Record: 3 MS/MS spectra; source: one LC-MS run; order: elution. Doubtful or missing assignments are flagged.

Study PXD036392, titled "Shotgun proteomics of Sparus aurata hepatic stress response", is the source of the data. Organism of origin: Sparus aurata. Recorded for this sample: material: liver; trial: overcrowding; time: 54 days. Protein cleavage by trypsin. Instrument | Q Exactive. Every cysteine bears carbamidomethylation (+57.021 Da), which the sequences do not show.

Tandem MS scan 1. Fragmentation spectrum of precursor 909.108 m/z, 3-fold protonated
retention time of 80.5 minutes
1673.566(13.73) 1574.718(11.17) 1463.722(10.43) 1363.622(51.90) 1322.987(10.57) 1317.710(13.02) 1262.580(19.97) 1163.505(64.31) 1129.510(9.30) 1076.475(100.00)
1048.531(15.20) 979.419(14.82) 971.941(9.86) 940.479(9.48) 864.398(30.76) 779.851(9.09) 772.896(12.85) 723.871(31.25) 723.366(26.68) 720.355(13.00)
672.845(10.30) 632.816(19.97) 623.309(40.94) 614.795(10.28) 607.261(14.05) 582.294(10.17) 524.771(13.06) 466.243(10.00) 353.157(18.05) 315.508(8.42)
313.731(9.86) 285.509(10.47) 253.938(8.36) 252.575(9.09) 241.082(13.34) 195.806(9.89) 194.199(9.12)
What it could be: {"TNHIGHAGFLNTVTVSPDGSLCASGGR": "90%"}
Elemental formula: C114H181N37O39S
Intensity explained: 71%
Bonds covered: 11 of 26
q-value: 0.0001
Protein: Small ribosomal subunit protein RACK1 (RACK1, A0A671VDH3)
Location: 186-212
Protein's organism: Sparus aurata
Neutral mass: 2724.302 Da
Fragment matches:
1673.566(13.73)[none] 1574.718(11.17)[none] 1463.722(10.43)[b14] 1363.622(51.90)[y14] 1322.987(10.57)[none] 1317.710(13.02)[none] 1262.580(19.97)[y13] 1163.505(64.31)[y12] 1129.510(9.30)[none] 1076.475(100.00)[y11]
1048.531(15.20)[b10] 979.419(14.82)[y10] 971.941(9.86)[none] 940.479(9.48)[none] 864.398(30.76)[y9] 779.851(9.09)[none] 772.896(12.85)[b15-H2O^2+] 723.871(31.25)[b14-H2O^2+ 13C] 723.366(26.68)[b14-H2O^2+] 720.355(13.00)[y7]
672.845(10.30)[b13-H2O^2+] 632.816(19.97)[none] 623.309(40.94)[b12-H2O^2+] 614.795(10.28)[none] 607.261(14.05)[y6] 582.294(10.17)[none] 524.771(13.06)[b10^2+] 466.243(10.00)[b4] 353.157(18.05)[b3] 315.508(8.42)[none]
313.731(9.86)[none] 285.509(10.47)[none] 253.938(8.36)[none] 252.575(9.09)[none] 241.082(13.34)[none] 195.806(9.89)[none] 194.199(9.12)[none]

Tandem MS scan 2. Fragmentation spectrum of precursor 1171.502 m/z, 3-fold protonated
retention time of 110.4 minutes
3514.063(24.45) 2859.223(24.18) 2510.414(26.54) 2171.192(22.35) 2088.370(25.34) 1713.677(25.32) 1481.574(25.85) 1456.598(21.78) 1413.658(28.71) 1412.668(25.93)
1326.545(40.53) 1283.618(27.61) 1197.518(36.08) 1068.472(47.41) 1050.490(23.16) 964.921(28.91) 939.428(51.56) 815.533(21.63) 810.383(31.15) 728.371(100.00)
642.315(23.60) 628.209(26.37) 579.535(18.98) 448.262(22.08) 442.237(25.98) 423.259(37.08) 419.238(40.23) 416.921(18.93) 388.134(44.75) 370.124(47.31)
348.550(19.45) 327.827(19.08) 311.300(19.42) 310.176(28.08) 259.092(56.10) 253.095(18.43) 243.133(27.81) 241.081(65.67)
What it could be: {"YVRPPDPSEELEEEEEEEEEEEEEELYK": "90%"}
Elemental formula: C149H218N32O66
Intensity explained: 64%
Bonds covered: 13 of 27
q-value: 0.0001
Protein: ubiquitinyl hydrolase 1 (USP11, A0A671YQR4)
Location: 575-602
Protein's organism: Sparus aurata
Neutral mass: 3511.484 Da
Fragment matches:
3514.063(24.45)[none] 2859.223(24.18)[none] 2510.414(26.54)[none] 2171.192(22.35)[none] 2088.370(25.34)[none] 1713.677(25.32)[y13] 1481.574(25.85)[none] 1456.598(21.78)[none] 1413.658(28.71)[none] 1412.668(25.93)[b12]
1326.545(40.53)[y10] 1283.618(27.61)[b11] 1197.518(36.08)[y9] 1068.472(47.41)[y8] 1050.490(23.16)[none] 964.921(28.91)[b16^2+] 939.428(51.56)[y7] 815.533(21.63)[none] 810.383(31.15)[y6] 728.371(100.00)[b6]
642.315(23.60)[b11^2+] 628.209(26.37)[none] 579.535(18.98)[none] 448.262(22.08)[none] 442.237(25.98)[none] 423.259(37.08)[y3] 419.238(40.23)[b3] 416.921(18.93)[none] 388.134(44.75)[internal EEE] 370.124(47.31)[internal EEE-H2O]
348.550(19.45)[none] 327.827(19.08)[none] 311.300(19.42)[none] 310.176(28.08)[y2] 259.092(56.10)[internal EE] 253.095(18.43)[none] 243.133(27.81)[internal EL] 241.081(65.67)[internal EE-H2O]

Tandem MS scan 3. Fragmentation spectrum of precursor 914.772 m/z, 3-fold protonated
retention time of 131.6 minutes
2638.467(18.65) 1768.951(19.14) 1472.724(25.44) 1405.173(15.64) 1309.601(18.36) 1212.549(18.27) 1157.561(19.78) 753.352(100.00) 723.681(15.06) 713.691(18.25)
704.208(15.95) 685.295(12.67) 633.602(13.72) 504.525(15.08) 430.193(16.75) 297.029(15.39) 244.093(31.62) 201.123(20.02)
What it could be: {"LSNDPGWSNVTVFLSDASVPGEGEHK": "60%"}
Neutral mass: 2741.294 Da
Fragment matches:
2638.467(18.65)[none] 1768.951(19.14)[none] 1472.724(25.44)[none] 1405.173(15.64)[none] 1309.601(18.36)[none] 1212.549(18.27)[y12] 1157.561(19.78)[none] 753.352(100.00)[y7] 723.681(15.06)[none] 713.691(18.25)[none]
704.208(15.95)[none] 685.295(12.67)[none] 633.602(13.72)[none] 504.525(15.08)[none] 430.193(16.75)[b4] 297.029(15.39)[none] 244.093(31.62)[internal GEG] 201.123(20.02)[b2]